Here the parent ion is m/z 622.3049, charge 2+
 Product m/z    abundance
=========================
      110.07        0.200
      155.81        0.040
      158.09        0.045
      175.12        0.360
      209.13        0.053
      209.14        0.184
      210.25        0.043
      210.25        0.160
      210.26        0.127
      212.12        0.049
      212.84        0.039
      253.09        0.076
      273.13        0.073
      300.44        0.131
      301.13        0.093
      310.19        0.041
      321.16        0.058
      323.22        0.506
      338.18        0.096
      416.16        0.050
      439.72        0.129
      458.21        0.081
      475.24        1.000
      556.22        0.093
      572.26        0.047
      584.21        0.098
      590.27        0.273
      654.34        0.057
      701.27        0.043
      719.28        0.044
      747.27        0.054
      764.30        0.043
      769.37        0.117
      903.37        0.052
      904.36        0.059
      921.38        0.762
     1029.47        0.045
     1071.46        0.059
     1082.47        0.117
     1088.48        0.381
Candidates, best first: {"[TMTpro]-FSDDHYR": "highly likely"}
Chemical formula: C49[13C]7H79N13[15N]2O17
Monoisotopic mass: 1242.5954 Da
Error: -0.1 ppm
Explained intensity: 40%
Bond coverage: 4 of 6
Observed mass: 1242.595 Da
Order not shown by the fragments: F1-D3
Fragment annotation: 110.07 immonium H, 158.09 y_1-NH3, 175.12 y_1, 321.16 y_2-NH3, 338.18 y_2, 416.16 DHY internal, 458.21 y_3-NH3, 475.24 y_3, 572.26 y_4-H2O, 590.27 y_4, 654.34 b_3, 769.37 b_4

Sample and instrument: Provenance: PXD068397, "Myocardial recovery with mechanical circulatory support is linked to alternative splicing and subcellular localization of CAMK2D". The sample material stems from Homo sapiens. The proteins were cleaved with trypsin. Instrument | Q Exactive HF-X. Where isotope peaks gave a fragment's charge, it was converted to its singly charged m/z.